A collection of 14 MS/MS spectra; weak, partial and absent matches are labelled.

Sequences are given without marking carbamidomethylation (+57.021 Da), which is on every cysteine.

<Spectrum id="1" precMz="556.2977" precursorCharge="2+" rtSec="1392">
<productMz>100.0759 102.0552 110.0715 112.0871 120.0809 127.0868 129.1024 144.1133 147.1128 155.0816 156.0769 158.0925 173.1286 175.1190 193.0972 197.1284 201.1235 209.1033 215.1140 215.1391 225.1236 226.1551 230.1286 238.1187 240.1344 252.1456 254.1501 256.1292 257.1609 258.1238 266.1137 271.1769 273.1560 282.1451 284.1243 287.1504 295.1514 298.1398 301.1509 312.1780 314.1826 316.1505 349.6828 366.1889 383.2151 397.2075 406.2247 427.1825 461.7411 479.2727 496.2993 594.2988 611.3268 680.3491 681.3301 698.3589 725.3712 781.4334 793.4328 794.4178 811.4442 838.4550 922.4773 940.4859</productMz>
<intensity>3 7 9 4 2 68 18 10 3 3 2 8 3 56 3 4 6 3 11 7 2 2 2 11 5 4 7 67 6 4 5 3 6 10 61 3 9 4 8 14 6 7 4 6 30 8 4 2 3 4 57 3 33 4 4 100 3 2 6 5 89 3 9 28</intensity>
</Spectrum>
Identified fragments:
m/z 175.12: y1
m/z 312.18: y2
m/z 383.22: y3
m/z 496.30: y4
m/z 611.33: y5
m/z 698.36: y6
m/z 349.68: y6++
m/z 811.44: y7
m/z 406.22: y7++
m/z 940.49: y8
m/z 301.15: b2
m/z 158.09: y1-NH3
m/z 295.15: y2-NH3
m/z 366.19: y3-NH3
m/z 479.27: y4-NH3
m/z 594.30: y5-NH3
m/z 680.35: y6-H2O
m/z 681.33: y6-NH3
m/z 793.43: y7-H2O
m/z 794.42: y7-NH3
m/z 922.48: y8-H2O
m/z 461.74: y8-H2O++
m/z 284.12: b2-NH3
m/z 397.21: b3-NH3
m/z 144.11: a1
m/z 273.16: a2
m/z 173.13: internal LS-CO
m/z 201.12: internal LS
m/z 209.10: internal AH
m/z 298.14: internal LSD-H2O
m/z 316.15: internal LSD
m/z 102.06: E immonium
m/z 110.07: H immonium
m/z 112.09: R-NH3 immonium
Possible identities:
1) (carb)-KELSDIAHR 0.99
Modifications: carbamylation on the N-terminus
From protein: Fructose-bisphosphate aldolase A (ALDOA, P04075)
Protein positions: 14-22
Protein's organism: Homo sapiens
Measured neutral mass: 1110.581 Da

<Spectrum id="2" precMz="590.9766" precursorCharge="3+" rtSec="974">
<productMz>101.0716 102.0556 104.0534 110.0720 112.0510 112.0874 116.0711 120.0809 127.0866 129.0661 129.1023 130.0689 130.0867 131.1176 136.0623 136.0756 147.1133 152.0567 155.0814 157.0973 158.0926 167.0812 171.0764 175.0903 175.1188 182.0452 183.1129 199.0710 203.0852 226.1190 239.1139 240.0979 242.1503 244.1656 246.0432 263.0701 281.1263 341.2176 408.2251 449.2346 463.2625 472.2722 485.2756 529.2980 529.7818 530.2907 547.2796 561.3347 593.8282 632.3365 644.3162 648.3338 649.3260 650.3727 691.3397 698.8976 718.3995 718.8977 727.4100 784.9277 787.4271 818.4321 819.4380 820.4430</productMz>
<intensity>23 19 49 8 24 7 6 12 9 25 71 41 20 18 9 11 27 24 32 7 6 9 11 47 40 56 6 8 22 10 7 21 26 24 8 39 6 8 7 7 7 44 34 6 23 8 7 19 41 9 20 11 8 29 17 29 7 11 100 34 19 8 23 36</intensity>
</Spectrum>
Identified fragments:
m/z 175.12: y1
m/z 561.33: y5
m/z 787.43: y7
m/z 472.27: y8++
m/z 529.78: y9++
m/z 593.83: y10++
m/z 650.37: y11++
m/z 698.90: y12++
m/z 727.41: y13++
m/z 485.28: y13+++
m/z 784.93: y14++
m/z 820.44: y15++
m/z 203.09: b2
m/z 158.09: y1-NH3
m/z 463.26: y8-H2O++
m/z 718.40: y13-H2O++
m/z 718.90: y13-NH3++
m/z 175.09: a2
m/z 127.09: internal GP-CO
m/z 155.08: internal GP
m/z 102.06: E immonium
m/z 104.05: M immonium
m/z 112.09: R-NH3 immonium
Possible identities:
1) MADGPLKDRPETVVSR 0.99
Modifications: none
From protein: Leucine zipper protein 1 (LUZP1, Q86V48)
Protein positions: 861-876
Protein's organism: Homo sapiens
Measured neutral mass: 1769.908 Da

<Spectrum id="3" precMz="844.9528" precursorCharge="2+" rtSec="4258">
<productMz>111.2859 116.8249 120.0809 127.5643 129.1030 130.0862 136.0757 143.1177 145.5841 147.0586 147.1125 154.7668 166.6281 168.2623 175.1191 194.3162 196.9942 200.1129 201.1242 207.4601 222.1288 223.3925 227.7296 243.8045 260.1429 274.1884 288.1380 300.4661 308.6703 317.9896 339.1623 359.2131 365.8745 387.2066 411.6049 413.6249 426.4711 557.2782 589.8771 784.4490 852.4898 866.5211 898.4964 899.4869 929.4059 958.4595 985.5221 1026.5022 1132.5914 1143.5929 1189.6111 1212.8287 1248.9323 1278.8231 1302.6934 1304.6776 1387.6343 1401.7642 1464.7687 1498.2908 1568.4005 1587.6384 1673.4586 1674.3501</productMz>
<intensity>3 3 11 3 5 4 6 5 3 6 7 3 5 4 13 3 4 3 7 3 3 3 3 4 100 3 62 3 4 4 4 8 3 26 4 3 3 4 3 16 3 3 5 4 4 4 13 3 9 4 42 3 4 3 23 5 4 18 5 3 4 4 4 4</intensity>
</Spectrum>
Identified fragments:
m/z 175.12: y1
m/z 274.19: y2
m/z 784.45: y6
m/z 898.50: y7
m/z 985.52: y8
m/z 1132.59: y9
m/z 1189.61: y10
m/z 1302.69: y11
m/z 1401.76: y12
m/z 288.14: b2
m/z 387.21: b3
m/z 557.28: y4-NH3
m/z 147.06: a1
m/z 260.14: a2
m/z 359.21: a3
m/z 120.08: F immonium
Possible identities:
1) (carb)-MIVLGFSNPINWVR 0.99
Modifications: carbamylation on the N-terminus
From protein: m-AAA protease-interacting protein 1, mitochondrial (MAIP1, Q8WWC4)
Protein positions: 110-123
Protein's organism: Homo sapiens
Measured neutral mass: 1687.891 Da

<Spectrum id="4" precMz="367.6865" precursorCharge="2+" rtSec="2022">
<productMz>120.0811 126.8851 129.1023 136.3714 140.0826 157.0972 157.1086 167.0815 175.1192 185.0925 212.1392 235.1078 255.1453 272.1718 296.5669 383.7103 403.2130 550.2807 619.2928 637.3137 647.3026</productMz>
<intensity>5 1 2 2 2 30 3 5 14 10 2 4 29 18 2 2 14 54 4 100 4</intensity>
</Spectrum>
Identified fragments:
m/z 175.12: y1
m/z 272.17: y2
m/z 403.21: y3
m/z 550.28: y4
m/z 637.31: y5
m/z 185.09: b2
m/z 157.11: y1-H2O
m/z 255.15: y2-NH3
m/z 167.08: b2-H2O
m/z 157.10: a2
m/z 235.11: internal SF
m/z 120.08: F immonium
Possible identities:
1) PSFMPR 0.99
Modifications: none
From protein: E3 ubiquitin-protein ligase HECTD3 (HECTD3, Q5T447)
Protein positions: 468-473
Protein's organism: Homo sapiens
Measured neutral mass: 733.358 Da

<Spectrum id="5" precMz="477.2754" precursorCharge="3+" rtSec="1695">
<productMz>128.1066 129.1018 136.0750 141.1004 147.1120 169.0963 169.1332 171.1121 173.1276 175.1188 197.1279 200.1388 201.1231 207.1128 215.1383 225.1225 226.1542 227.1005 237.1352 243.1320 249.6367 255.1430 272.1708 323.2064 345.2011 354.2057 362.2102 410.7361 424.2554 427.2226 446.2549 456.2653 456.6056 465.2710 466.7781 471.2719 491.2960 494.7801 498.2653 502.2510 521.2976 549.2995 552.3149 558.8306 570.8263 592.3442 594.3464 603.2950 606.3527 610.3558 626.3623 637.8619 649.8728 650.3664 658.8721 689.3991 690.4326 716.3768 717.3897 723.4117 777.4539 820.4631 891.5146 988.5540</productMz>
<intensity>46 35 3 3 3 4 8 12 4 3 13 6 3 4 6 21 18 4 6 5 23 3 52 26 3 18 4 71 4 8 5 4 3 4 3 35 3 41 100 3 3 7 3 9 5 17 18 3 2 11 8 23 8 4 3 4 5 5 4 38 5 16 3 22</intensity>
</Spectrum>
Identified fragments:
m/z 175.12: y1
m/z 272.17: y2
m/z 498.27: y4
m/z 249.64: y4++
m/z 626.36: y5
m/z 723.41: y6
m/z 362.21: y6++
m/z 820.46: y7
m/z 410.74: y7++
m/z 446.25: y8++
m/z 988.55: y9
m/z 494.78: y9++
m/z 558.83: y10++
m/z 594.35: y11++
m/z 637.86: y12++
m/z 243.13: b2
m/z 610.36: b6
m/z 354.21: b7++
m/z 466.78: b9++
m/z 255.14: y2-NH3
m/z 225.12: b2-H2O
m/z 424.26: b4-H2O
m/z 592.34: b6-H2O
m/z 689.40: b7-H2O
m/z 345.20: b7-H2O++
m/z 570.83: b11-H2O++
m/z 128.11: a1
m/z 215.14: a2
m/z 471.27: precursor-H2O+++
m/z 141.10: internal PA-CO
m/z 169.10: internal PA
m/z 200.14: internal AK
m/z 226.15: internal KP
m/z 227.10: internal PE
m/z 323.21: internal PPK
m/z 491.30: internal PAPPK
m/z 549.30: internal PPKPE
Possible identities:
1) (ac)-LSAKPAPPKPEPR 0.99
Modifications: acetylation on the N-terminus
From protein: High mobility group nucleosome-binding domain-containing protein 4 (HMGN4, O00479)
Protein positions: 28-40
Protein's organism: Homo sapiens
Measured neutral mass: 1428.804 Da

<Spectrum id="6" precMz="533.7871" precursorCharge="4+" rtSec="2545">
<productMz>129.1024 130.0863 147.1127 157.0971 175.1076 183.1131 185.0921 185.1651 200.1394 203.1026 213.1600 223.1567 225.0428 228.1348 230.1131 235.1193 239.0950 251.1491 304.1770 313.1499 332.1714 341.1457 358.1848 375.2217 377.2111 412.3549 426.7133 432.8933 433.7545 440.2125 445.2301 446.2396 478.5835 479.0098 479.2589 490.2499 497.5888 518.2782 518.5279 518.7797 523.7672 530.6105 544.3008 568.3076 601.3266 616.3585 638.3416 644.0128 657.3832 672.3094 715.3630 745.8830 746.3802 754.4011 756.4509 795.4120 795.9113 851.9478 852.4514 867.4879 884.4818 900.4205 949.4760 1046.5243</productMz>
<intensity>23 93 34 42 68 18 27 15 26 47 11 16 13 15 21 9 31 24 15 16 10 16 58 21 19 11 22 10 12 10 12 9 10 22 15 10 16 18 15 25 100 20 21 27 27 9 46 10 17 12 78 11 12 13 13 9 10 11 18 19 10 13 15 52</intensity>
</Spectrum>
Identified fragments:
m/z 147.11: y1
m/z 375.22: y3
m/z 490.25: y4
m/z 715.36: y6
m/z 358.18: y6++
m/z 426.71: y7++
m/z 949.48: y8
m/z 1046.52: y9
m/z 523.77: y9++
m/z 432.89: y11+++
m/z 478.58: y12+++
m/z 745.88: y13++
m/z 497.59: y13+++
m/z 795.41: y14++
m/z 530.61: y14+++
m/z 851.95: y15++
m/z 568.31: y15+++
m/z 601.33: y16+++
m/z 644.01: y17+++
m/z 203.10: b2
m/z 129.10: y1-H2O
m/z 130.09: y1-NH3
m/z 185.09: b2-H2O
m/z 313.15: b3-H2O
m/z 175.11: a2
m/z 157.10: internal VG
m/z 185.17: internal VL-CO
m/z 200.14: internal QV-CO
m/z 213.16: internal VL
m/z 223.16: internal HI-CO
m/z 228.13: internal QV
m/z 230.11: internal TQ
m/z 235.12: internal PH
m/z 251.15: internal HI
m/z 332.17: internal PPH
m/z 341.15: internal PQD
m/z 440.21: internal PQDV
m/z 445.23: internal GHHI
m/z 672.31: internal PPHPQD
m/z 746.38: y13++ iso1
m/z 795.91: y14++ iso1
m/z 852.45: y15++ iso1
Possible identities:
1) TTQVLVGHHIPPHPQDVEK 0.99
Modifications: none
From protein: Protein adenylyltransferase FICD (FICD, Q9BVA6)
Protein positions: 311-329
Protein's organism: Homo sapiens
Measured neutral mass: 2131.119 Da

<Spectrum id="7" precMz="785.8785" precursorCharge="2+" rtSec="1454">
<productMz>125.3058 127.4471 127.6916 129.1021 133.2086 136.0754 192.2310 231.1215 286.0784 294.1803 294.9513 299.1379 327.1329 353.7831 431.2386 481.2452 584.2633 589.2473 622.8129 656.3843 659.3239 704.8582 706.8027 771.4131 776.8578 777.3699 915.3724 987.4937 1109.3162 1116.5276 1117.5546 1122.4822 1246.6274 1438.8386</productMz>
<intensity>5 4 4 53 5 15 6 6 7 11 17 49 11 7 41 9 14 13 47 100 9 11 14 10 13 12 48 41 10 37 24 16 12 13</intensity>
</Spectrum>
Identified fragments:
m/z 294.18: y2
m/z 431.24: y3
m/z 656.38: y5
m/z 771.41: y6
m/z 987.49: y8
m/z 1116.53: y9
m/z 622.81: y10++
m/z 327.13: b2
m/z 584.26: b4
m/z 915.37: b7
m/z 129.10: y1-H2O
m/z 299.14: a2
m/z 777.37: precursor-NH3++
m/z 136.08: Y immonium
Possible identities:
1) YYKESEDPKHFK 0.99
Modifications: none
From protein: Cytoplasmic phosphatidylinositol transfer protein 1 (PITPNC1, Q9UKF7)
Protein positions: 149-160
Protein's organism: Homo sapiens
Measured neutral mass: 1569.742 Da

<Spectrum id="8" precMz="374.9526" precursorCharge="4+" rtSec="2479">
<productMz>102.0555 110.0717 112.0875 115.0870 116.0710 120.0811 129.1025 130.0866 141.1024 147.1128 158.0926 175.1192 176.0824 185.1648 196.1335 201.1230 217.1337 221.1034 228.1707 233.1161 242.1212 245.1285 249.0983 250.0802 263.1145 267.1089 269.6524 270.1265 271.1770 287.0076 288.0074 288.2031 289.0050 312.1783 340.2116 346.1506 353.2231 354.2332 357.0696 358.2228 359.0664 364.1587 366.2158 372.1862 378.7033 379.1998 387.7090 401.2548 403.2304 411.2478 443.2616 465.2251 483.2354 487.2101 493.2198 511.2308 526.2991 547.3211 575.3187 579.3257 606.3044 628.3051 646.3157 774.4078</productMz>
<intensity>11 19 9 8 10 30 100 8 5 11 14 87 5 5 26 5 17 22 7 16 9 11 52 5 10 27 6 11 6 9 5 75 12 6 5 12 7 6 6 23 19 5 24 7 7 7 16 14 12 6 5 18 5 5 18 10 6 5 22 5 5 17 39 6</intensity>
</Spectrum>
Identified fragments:
m/z 175.12: y1
m/z 288.20: y2
m/z 403.23: y3
m/z 646.32: y6
m/z 774.41: y7
m/z 387.71: y7++
m/z 267.11: b2
m/z 364.16: b3
m/z 511.23: b4
m/z 158.09: y1-NH3
m/z 271.18: y2-NH3
m/z 628.31: y6-H2O
m/z 378.70: y7-H2O++
m/z 379.20: y7-NH3++
m/z 249.10: b2-H2O
m/z 346.15: b3-H2O
m/z 493.22: b4-H2O
m/z 606.30: b5-H2O
m/z 102.06: a1
m/z 483.24: a4
m/z 217.13: internal PF-CO
m/z 228.17: internal VK
m/z 245.13: internal PF
m/z 372.19: internal KGGE
m/z 110.07: H immonium
m/z 112.09: R-NH3 immonium
m/z 120.08: F immonium
Possible identities:
1) EHPFLVKGGEDLR 0.99
Modifications: none
From protein: DNA-dependent protein kinase catalytic subunit (PRKDC, P78527)
Protein positions: 3747-3759
Protein's organism: Homo sapiens
Measured neutral mass: 1495.781 Da

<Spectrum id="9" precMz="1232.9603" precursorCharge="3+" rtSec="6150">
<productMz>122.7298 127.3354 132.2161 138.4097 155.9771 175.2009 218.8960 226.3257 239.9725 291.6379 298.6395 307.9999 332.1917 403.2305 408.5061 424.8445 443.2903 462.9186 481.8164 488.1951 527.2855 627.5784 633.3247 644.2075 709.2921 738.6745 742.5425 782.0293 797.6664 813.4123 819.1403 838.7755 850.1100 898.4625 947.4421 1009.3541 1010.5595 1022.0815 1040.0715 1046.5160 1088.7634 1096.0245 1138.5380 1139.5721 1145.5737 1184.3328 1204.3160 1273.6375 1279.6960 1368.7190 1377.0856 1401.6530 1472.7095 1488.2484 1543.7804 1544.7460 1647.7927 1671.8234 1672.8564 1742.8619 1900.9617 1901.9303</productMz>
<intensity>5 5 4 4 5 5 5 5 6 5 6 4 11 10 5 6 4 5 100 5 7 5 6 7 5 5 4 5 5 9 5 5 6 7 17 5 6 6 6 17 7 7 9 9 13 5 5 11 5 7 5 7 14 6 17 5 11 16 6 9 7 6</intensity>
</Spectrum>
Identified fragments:
m/z 332.19: y3
m/z 403.23: y4
m/z 633.32: y6
m/z 947.44: y9
m/z 1046.52: y10
m/z 1145.57: y11
m/z 1273.64: y12
m/z 1472.71: y14
m/z 1543.78: y15
m/z 1671.82: y17
m/z 1742.86: y18
m/z 1900.96: y20
m/z 527.29: b5
m/z 1010.56: b9
m/z 1368.72: b13
m/z 813.41: b15++
m/z 898.46: b17++
m/z 1139.57: b24-NH3++
m/z 1488.25: b30-NH3++
Possible identities:
1) GLQDLKQQVEGTAQEAVSAAGAAAQQVVDQATEAGQK isolated at M+1 0.90
Modifications: none
From protein: Adipogenesis regulatory factor (ADIRF, Q15847)
Protein positions: 5-41
Protein's organism: Homo sapiens
Measured neutral mass: 3695.859 Da (M+1 peak)

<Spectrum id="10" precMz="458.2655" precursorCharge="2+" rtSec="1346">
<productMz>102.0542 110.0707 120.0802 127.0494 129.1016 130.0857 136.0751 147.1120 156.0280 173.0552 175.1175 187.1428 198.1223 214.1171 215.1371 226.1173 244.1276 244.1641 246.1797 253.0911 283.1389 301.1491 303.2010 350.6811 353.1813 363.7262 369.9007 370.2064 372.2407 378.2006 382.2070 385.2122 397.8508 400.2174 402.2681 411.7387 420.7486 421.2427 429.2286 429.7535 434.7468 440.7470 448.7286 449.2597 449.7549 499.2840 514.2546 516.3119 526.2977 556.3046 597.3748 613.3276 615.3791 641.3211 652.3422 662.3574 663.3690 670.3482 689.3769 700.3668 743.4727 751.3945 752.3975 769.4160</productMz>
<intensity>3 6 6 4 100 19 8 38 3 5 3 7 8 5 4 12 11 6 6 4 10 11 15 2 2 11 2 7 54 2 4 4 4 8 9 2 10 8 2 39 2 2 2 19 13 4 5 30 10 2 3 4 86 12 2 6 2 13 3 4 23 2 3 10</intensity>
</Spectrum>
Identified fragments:
m/z 147.11: y1
m/z 246.18: y2
m/z 303.20: y3
m/z 402.27: y4
m/z 516.31: y5
m/z 615.38: y6
m/z 743.47: y7
m/z 372.24: y7++
m/z 429.75: y8++
m/z 173.06: b2
m/z 301.15: b3
m/z 400.22: b4
m/z 514.25: b5
m/z 613.33: b6
m/z 670.35: b7
m/z 769.42: b8
m/z 385.21: b8++
m/z 129.10: y1-H2O
m/z 130.09: y1-NH3
m/z 499.28: y5-NH3
m/z 363.73: y7-NH3++
m/z 421.24: y8-NH3++
m/z 156.03: b2-NH3
m/z 283.14: b3-H2O
m/z 382.21: b4-H2O
m/z 652.34: b7-H2O
m/z 449.26: precursor-H2O++
m/z 449.75: precursor-NH3++
m/z 214.12: internal VN
m/z 244.13: internal N(deam)K
m/z 370.21: internal VNVG
Possible identities:
1) GN(deam)KVNVGVK 0.99
Modifications: deamidation on N2
From protein: Calponin-1 (CNN1, P51911)
Protein positions: 135-143
Protein's organism: Homo sapiens
Measured neutral mass: 914.516 Da

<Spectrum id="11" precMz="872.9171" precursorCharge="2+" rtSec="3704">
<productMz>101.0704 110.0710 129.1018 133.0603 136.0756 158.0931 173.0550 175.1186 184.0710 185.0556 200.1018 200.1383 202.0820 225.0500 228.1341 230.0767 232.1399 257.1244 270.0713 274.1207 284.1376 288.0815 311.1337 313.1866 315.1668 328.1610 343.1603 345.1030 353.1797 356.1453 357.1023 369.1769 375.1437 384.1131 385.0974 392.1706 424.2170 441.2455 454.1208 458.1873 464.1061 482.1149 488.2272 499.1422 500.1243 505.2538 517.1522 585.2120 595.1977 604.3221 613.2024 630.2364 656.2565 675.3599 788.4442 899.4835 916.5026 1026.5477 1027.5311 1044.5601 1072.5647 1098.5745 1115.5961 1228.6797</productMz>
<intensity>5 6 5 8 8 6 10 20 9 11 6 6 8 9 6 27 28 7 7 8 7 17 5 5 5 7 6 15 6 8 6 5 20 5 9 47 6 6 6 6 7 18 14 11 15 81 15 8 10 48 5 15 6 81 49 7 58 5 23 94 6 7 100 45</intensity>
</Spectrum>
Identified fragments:
m/z 175.12: y1
m/z 232.14: y2
m/z 392.17: y3
m/z 505.25: y4
m/z 604.32: y5
m/z 675.36: y6
m/z 788.44: y7
m/z 916.50: y8
m/z 1044.56: y9
m/z 1115.60: y10
m/z 1228.68: y11
m/z 173.06: b2
m/z 288.08: b3
m/z 517.15: b5
m/z 630.24: b6
m/z 158.09: y1-NH3
m/z 375.14: y3-NH3
m/z 488.23: y4-NH3
m/z 899.48: y8-NH3
m/z 1027.53: y9-NH3
m/z 1098.57: y10-NH3
m/z 270.07: b3-H2O
m/z 384.11: b4-H2O
m/z 385.10: b4-NH3
m/z 499.14: b5-H2O
m/z 500.12: b5-NH3
m/z 200.10: internal AQ
m/z 202.08: internal DN-CO
m/z 230.08: internal DN
m/z 257.12: internal QQ
m/z 274.12: internal LC
m/z 313.19: internal LAQ
m/z 328.16: internal AQQ
m/z 343.16: internal NN(deam)L
m/z 345.10: internal DNN(deam)
m/z 441.25: internal LAQQ
m/z 458.19: internal DNN(deam)L
m/z 101.07: Q immonium
Possible identities:
1) DGDNN(deam)LAQQLAVLCGR 0.65
2) DGDN(deam)NLAQQLAVLCGR 0.35
From protein: Cubilin (CUBN, O60494)
Protein positions: 2041-2056
Protein's organism: Homo sapiens
Measured neutral mass: 1743.820 Da

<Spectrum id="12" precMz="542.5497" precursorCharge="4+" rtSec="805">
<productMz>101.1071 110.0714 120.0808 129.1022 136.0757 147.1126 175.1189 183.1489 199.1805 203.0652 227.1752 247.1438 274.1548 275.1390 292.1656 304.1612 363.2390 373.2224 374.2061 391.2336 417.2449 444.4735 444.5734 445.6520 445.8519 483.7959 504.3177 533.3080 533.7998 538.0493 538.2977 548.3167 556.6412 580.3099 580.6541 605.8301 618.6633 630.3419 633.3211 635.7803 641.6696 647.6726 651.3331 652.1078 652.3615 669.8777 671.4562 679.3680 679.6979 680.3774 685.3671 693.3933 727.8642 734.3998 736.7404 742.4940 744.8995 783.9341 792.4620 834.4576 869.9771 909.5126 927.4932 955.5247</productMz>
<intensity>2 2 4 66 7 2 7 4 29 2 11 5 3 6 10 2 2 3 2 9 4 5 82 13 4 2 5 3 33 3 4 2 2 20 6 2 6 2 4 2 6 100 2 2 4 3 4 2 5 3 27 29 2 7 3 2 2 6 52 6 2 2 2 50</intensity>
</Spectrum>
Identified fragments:
m/z 175.12: y1
m/z 671.46: y6
m/z 742.49: y7
m/z 483.80: y9++
m/z 548.32: y10++
m/z 605.83: y11++
m/z 669.88: y12++
m/z 734.40: y13++
m/z 783.93: y14++
m/z 834.46: y15++
m/z 556.64: y15+++
m/z 869.98: y16++
m/z 927.49: y17++
m/z 618.66: y17+++
m/z 647.67: y18+++
m/z 685.37: y19+++
m/z 227.18: b2
m/z 363.24: y7-NH3++
m/z 199.18: a2
m/z 538.05: precursor-H2O++++
m/z 101.11: K immonium
m/z 110.07: H immonium
m/z 538.30: precursor-H2O++++ iso1
Possible identities:
1) LLSDATVEKDESHAGKVVLR 0.99
Modifications: none
From protein: Protein FAM50A (FAM50A, Q14320)
Protein positions: 290-309
Protein's organism: Homo sapiens
Measured neutral mass: 2166.170 Da

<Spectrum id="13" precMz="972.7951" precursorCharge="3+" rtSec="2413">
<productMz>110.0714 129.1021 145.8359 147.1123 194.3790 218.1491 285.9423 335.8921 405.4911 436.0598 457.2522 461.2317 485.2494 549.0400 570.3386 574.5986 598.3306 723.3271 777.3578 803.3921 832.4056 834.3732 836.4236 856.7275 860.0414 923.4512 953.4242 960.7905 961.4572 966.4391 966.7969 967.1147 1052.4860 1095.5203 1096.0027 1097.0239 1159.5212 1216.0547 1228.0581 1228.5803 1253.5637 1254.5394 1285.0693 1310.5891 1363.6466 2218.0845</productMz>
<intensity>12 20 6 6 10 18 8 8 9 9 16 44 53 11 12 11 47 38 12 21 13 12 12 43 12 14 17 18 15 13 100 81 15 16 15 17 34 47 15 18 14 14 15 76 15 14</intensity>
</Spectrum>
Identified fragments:
m/z 147.11: y1
m/z 218.15: y2
m/z 461.23: y4
m/z 723.33: y6
m/z 836.42: y7
m/z 1052.49: y9
m/z 1253.56: y11
m/z 1310.59: y12
m/z 834.37: y15++
m/z 1159.52: y20++
m/z 1216.05: y21++
m/z 856.73: y22+++
m/z 485.25: b4
m/z 598.33: b5
m/z 1363.65: b11
m/z 803.39: b13++
m/z 1097.02: b19++
m/z 1228.06: b21++
m/z 129.10: y1-H2O
m/z 923.45: b16-H2O++
m/z 457.25: a4
m/z 570.34: a5
m/z 966.44: precursor-H2O+++
m/z 966.80: precursor-NH3+++
m/z 110.07: H immonium
Possible identities:
1) FSIHIETKYEDNKGSNDTIFDNEAK isolated at M+1 0.90
Modifications: none
From protein: Cytoplasmic phosphatidylinositol transfer protein 1 (PITPNC1, Q9UKF7)
Protein positions: 105-129
Protein's organism: Homo sapiens
Measured neutral mass: 2915.363 Da (M+1 peak)

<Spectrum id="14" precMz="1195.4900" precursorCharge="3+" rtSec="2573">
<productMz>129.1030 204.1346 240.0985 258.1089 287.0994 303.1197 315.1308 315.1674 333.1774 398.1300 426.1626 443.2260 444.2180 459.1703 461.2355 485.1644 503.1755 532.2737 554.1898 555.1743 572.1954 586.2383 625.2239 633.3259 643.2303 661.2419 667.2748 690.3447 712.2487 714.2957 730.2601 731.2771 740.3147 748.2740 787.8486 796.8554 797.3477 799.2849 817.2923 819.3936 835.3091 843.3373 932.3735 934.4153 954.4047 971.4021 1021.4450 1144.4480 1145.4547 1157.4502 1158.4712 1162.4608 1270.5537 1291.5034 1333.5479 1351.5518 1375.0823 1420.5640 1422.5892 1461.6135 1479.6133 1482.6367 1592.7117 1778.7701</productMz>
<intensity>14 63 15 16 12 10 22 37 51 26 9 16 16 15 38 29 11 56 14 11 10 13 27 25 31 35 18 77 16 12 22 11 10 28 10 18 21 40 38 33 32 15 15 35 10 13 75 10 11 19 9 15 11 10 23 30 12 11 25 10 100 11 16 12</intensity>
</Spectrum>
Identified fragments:
m/z 204.13: y2
m/z 333.18: y3
m/z 461.24: y4
m/z 532.27: y5
m/z 633.33: y6
m/z 690.34: y7
m/z 819.39: y8
m/z 934.42: y9
m/z 1021.45: y10
m/z 1333.55: b14
m/z 667.27: b14++
m/z 129.10: y1-H2O
m/z 315.17: y3-H2O
m/z 443.23: y4-H2O
m/z 1291.50: y13-H2O
m/z 1158.47: b23-NH3++
m/z 287.10: internal GGGD
m/z 315.13: internal EQG
m/z 586.24: internal PTEEE
m/z 714.30: internal PTEEEQ
Possible identities:
1) (carb)-KEGGGDSSASSPTEEEQEQGEIGACSDEGTAQEGK 0.90
Modifications: carbamylation on the N-terminus
From protein: MARCKS-related protein (MARCKSL1, P49006)
Protein positions: 110-144
Protein's organism: Homo sapiens
Measured neutral mass: 3583.448 Da

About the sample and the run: This one is from Homo sapiens. Proteins were cut into peptides with trypsin. Fragmentation was carried out by HCD.